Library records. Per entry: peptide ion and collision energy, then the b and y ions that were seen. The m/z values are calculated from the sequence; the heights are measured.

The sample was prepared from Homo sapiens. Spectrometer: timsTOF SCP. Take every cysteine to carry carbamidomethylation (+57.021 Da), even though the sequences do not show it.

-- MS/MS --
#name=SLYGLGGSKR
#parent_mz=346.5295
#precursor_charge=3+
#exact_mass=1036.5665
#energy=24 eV
|Product m/z|Abundance %|assignment|
|:---|:---|:---|
|337.7008|66.21|y7 2+|
|447.2674|24.54|y4|
|504.2889|100.00|y5|
|617.3729|49.07|y6|
|674.3944|48.61|y7|
|837.4577|33.79|y8|

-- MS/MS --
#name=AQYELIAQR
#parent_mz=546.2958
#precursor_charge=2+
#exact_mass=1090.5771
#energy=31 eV
|Product m/z|Abundance %|assignment|
|:---|:---|:---|
|363.1663|89.65|b3|
|374.2146|73.34|y3|
|487.2987|44.43|y4|
|600.3828|100.00|y5|
|729.4254|62.21|y6|
|892.4887|82.96|y7|

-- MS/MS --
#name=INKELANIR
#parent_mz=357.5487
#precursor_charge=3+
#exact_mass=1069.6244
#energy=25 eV
|Product m/z|Abundance %|assignment|
|:---|:---|:---|
|243.1396|48.85|b4 2+|
|288.2030|74.80|y2|
|402.2459|71.00|y3|
|473.2831|100.00|y4|
|485.2718|59.52|b4|
|586.3671|64.11|y5|
|598.3559|84.72|b5|
|715.4097|94.68|y6|
|843.5047|75.59|y7|